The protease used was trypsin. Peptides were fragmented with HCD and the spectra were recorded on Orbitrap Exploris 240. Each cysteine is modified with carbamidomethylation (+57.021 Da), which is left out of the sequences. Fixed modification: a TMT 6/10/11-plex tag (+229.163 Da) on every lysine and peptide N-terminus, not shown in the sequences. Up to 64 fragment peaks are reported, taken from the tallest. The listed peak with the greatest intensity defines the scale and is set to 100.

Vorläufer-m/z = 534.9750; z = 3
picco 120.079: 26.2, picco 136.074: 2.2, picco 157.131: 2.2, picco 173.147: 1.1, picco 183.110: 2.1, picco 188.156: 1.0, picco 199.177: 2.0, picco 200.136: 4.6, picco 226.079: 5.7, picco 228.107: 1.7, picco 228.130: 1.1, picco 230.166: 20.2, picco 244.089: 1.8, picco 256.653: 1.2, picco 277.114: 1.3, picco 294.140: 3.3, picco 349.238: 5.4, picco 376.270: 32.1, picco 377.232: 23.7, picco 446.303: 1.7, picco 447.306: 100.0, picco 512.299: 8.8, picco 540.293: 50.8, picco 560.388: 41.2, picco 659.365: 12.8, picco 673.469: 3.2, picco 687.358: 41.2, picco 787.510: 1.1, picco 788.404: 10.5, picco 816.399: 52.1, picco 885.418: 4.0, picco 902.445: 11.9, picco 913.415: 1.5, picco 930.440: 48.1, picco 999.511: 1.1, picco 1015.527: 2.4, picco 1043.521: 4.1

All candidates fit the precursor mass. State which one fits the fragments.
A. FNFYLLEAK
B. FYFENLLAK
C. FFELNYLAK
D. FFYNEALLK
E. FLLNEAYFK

B, namely FYFENLLAK. Per candidate, the matched b and y ions number 3 for A, 11 for B, 5 for C, 5 for D and 2 for E.

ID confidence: 0.99
Fragment matches: 120.08 immonium F; 136.07 immonium Y; 200.14 int. NL-CO; 226.08 int. EN-H2O; 228.13 int. NL; 230.17 tag ion; 244.09 int. EN; 277.11 int. FE; 349.24 a1; 376.27 y1; 377.23 b1; 447.31 y2; 512.30 a2; 540.29 b2; 560.39 y3; 659.37 a3; 673.47 y4; 687.36 b3; 787.51 y5; 788.40 a4; 816.40 b4; 902.45 a5; 913.42 b5-NH3; 930.44 b5; 1015.53 a6; 1043.52 b6